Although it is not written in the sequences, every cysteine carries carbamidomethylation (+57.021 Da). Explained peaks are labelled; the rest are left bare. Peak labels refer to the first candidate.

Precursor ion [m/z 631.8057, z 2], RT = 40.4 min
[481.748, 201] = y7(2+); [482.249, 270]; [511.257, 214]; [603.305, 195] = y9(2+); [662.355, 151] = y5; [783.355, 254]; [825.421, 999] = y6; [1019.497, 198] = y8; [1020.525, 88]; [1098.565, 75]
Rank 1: GWGHYYLNPR, probability 99%
Elemental formula: C60H79N17O14; Theoretical neutral mass: 1261.5992 Da; Mass error: -1.9 ppm; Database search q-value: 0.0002; Species: Flavobacterium johnsoniae; Precursor neutral mass: 1261.597 Da

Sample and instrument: Sample organism: Flavobacterium johnsoniae. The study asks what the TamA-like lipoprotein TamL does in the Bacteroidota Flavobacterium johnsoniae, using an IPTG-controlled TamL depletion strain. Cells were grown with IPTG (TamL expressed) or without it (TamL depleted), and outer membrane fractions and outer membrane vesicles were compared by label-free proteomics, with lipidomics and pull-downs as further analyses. enzyme=trypsin. Mass spectrometer: timsTOF Pro.